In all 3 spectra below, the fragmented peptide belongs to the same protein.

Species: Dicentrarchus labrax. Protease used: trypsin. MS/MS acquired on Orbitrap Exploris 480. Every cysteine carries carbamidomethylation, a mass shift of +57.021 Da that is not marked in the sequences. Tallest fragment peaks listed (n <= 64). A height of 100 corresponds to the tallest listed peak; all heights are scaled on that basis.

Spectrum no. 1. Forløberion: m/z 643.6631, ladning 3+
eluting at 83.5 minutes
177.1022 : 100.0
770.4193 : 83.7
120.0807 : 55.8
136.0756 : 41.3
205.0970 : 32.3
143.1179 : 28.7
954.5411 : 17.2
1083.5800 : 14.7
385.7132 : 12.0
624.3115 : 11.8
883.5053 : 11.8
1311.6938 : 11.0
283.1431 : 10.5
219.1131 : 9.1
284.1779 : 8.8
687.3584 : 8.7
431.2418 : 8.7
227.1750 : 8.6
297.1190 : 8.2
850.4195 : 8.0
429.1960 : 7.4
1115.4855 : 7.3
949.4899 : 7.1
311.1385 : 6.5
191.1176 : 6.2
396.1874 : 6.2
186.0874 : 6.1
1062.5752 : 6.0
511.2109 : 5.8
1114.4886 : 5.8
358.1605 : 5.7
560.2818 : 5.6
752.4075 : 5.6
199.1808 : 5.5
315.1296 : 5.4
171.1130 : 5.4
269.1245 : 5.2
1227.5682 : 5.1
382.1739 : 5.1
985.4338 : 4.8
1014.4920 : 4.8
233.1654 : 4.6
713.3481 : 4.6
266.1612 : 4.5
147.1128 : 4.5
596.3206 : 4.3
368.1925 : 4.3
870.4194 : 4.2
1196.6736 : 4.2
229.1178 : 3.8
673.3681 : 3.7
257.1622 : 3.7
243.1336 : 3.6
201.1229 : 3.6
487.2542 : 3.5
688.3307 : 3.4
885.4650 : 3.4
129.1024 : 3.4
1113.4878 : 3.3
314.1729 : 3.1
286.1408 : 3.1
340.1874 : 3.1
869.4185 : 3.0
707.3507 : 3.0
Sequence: GFEGGAVDLEAIPLEFHK 0.99
Explained peaks: 177.1022 (a2), 770.4193 (y6), 120.0807 (F immonium), 205.0970 (b2), 143.1179 (int. AV-CO), 954.5411 (y8), 1083.5800 (y9), 385.7132 (y6²⁺), 624.3115 (int. PLEFH), 883.5053 (y7), 1311.6938 (y11), 431.2418 (y3), 429.1960 (int. DLEA), 186.0874 (int. GGA), 358.1605 (int. DLE), 560.2818 (y4), 752.4075 (y6-H2O), 315.1296 (int. EGGA), 171.1130 (int. AV), 266.1612 (y2-H2O), 147.1128 (y1), 1196.6736 (y10), 229.1178 (int. DL), 673.3681 (y5), 243.1336 (int. LE), 201.1229 (int. DL-CO), 487.2542 (int. PLEF), 129.1024 (y1-H2O), 314.1729 (int. LEA), 286.1408 (int. AVD), 340.1874 (int. PLE)

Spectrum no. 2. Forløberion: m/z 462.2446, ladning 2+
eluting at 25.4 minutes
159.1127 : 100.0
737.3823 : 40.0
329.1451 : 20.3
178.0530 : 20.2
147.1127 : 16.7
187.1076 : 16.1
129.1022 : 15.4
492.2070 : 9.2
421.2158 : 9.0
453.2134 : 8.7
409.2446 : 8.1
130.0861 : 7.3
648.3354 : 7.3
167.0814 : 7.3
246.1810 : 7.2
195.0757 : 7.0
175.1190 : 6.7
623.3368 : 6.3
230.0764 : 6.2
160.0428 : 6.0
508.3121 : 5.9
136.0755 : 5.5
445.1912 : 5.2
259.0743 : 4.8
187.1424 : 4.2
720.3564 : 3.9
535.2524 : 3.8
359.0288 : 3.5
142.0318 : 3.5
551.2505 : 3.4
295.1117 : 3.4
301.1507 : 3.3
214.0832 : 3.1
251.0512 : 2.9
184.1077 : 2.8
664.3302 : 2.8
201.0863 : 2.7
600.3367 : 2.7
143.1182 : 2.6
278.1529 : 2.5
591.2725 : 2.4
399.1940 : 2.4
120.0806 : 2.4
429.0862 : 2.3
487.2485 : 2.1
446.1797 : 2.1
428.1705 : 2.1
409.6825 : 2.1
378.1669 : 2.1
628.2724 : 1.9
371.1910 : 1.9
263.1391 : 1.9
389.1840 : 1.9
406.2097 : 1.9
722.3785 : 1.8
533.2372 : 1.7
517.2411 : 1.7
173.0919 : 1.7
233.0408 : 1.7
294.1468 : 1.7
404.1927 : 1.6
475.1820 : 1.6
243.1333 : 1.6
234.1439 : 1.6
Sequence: SVNDVYVK 0.99
Explained peaks: 159.1127 (a2), 737.3823 (y6), 329.1451 (int. VND), 147.1127 (y1), 187.1076 (b2), 129.1022 (y1-H2O), 492.2070 (int. NDVY), 409.2446 (y3), 130.0861 (y1-NH3), 246.1810 (y2), 623.3368 (y5), 230.0764 (int. ND), 508.3121 (y4), 136.0755 (Y immonium), 720.3564 (y6-NH3), 301.1507 (b3), 378.1669 (int. DVY), 263.1391 (int. VY)

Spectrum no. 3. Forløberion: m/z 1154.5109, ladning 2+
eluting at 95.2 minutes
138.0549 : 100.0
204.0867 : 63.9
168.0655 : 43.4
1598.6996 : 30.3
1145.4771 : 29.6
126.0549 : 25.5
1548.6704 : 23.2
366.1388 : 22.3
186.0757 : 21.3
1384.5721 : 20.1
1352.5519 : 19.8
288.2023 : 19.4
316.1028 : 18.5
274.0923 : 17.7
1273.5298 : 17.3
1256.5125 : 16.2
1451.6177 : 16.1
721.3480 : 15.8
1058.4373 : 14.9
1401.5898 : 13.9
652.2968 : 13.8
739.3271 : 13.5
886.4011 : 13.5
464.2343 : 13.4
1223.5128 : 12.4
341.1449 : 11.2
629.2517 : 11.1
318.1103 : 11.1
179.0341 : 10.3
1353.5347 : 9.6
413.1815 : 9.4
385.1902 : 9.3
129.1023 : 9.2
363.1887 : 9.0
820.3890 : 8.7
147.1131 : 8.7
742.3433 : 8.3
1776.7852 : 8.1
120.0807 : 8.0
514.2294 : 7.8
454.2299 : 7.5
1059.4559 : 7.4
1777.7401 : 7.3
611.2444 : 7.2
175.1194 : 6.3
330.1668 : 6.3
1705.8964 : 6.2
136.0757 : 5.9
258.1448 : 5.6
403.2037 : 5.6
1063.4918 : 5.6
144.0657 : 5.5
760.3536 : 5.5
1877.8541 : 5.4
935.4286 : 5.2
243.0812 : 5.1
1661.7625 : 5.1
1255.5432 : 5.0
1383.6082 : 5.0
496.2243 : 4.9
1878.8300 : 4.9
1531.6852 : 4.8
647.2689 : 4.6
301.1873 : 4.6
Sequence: EMGLTDLFQQSGDFSGMTSEK 0.99
Explained peaks: 1145.4771 (y11), 1548.6704 (y14), 1384.5721 (y13-NH3), 1273.5298 (y12), 1256.5125 (y12-NH3), 1058.4373 (y10), 1401.5898 (y13), 652.2968 (y6), 739.3271 (y7), 886.4011 (y8), 464.2343 (y4), 629.2517 (b6-H2O), 318.1103 (b3), 413.1815 (b4-H2O), 129.1023 (y1-H2O), 363.1887 (y3), 147.1131 (y1), 742.3433 (b7-H2O), 1776.7852 (y16), 120.0807 (F immonium), 514.2294 (b5-H2O), 330.1668 (int. LTD), 258.1448 (y2-H2O), 403.2037 (int. MGLT), 760.3536 (b7), 1877.8541 (y17), 243.0812 (b2-H2O), 1661.7625 (y15), 1255.5432 (y12-H2O), 1383.6082 (y13-H2O), 647.2689 (b6)

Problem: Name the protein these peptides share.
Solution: Serpin peptidase inhibitor, clade D (heparin cofactor), member 1 (serpind1, A0A8C4F9N2).

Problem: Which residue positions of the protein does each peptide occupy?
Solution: GFEGGAVDLEAIPLEFHK (37-54), SVNDVYVK (225-232), EMGLTDLFQQSGDFSGMTSEK (416-436).

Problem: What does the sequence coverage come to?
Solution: 9% coverage, from 47 of 507 residues.